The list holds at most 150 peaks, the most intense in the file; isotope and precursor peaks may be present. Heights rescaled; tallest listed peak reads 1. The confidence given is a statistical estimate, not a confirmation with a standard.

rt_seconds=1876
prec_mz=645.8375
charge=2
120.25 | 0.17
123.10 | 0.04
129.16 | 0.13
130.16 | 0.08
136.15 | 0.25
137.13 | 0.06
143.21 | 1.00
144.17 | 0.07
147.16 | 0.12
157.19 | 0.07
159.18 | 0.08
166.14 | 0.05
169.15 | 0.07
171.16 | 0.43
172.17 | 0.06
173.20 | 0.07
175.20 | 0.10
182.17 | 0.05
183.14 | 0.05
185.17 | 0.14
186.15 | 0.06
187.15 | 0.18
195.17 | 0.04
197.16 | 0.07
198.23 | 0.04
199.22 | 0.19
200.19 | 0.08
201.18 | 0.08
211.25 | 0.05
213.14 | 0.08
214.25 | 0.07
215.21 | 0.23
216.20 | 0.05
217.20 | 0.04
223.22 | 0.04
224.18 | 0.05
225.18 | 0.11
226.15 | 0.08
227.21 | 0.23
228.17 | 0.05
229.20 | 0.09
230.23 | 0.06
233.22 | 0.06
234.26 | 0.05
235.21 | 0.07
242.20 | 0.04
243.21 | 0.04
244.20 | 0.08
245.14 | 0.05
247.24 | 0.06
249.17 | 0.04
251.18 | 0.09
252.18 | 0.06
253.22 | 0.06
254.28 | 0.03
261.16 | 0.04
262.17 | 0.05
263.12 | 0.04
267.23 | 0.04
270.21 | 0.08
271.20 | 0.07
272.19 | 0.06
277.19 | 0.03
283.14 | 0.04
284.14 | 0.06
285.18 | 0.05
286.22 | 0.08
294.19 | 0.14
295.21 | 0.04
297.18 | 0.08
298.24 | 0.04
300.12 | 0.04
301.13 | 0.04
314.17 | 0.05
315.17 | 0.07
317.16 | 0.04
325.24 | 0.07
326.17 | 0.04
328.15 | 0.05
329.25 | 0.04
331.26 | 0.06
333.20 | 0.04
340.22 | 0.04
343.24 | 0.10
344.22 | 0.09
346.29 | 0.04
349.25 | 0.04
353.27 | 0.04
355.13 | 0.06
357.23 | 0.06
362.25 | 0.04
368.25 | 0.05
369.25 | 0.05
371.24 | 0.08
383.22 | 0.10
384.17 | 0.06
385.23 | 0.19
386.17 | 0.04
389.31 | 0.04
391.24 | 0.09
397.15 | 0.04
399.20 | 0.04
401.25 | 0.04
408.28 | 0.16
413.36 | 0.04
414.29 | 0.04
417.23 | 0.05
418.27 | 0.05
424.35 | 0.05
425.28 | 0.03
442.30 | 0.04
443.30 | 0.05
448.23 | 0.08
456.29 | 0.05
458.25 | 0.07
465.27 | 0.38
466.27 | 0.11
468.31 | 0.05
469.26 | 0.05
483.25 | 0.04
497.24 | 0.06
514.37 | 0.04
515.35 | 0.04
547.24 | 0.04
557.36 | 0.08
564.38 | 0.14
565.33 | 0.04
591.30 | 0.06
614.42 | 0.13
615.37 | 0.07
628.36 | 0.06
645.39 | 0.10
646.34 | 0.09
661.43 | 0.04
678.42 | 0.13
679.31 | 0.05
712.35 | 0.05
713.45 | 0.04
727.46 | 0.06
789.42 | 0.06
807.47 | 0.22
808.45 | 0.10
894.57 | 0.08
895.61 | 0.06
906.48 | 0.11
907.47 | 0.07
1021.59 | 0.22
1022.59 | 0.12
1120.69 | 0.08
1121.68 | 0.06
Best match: GIVDVENVGNFK (confidence 99%)
PTMs: none; Elemental formula: C57H91N15O19; Calculated mass: 1289.6616 Da; Explained intensity: 37%; Cleavages seen: 10 of 11; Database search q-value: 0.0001; Species: Apis mellifera
Interpreted peaks:
120.25	F immonium
129.16	y1-H2O+
143.21	a2+
147.16	y1+
171.16	b2+
242.20	a3+
270.21	b3+
277.19	y2-NH3+
294.19	y2+
357.23	a4+
385.23	b4+
386.17	b4+ iso1
391.24	y3-NH3+
408.28	y3+
448.23	y4-NH3+
456.29	a5+
465.27	y4+
564.38	y5+
565.33	y5+ iso1
678.42	y6+
679.31	y6+ iso1
727.46	b7+
789.42	y7-H2O+
807.47	y7+
906.48	y8+
907.47	y8+ iso1
1021.59	y9+
1022.59	y9+ iso1
1120.69	y10+
1121.68	y10+ iso1

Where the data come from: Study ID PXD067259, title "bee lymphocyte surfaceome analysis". The material is from Apis mellifera. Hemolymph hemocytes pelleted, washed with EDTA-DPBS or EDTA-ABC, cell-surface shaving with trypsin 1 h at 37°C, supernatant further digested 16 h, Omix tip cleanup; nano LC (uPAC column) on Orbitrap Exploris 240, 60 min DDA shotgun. The sample: material: hemocytes; extract: cell-surface tryptic shaving peptides. Digestion was done with trypsin. Spectra were acquired by HCD fragmentation; the instrument was Orbitrap Exploris 240. Low-resolution MS/MS; allow 0.5 m/z on fragment masses.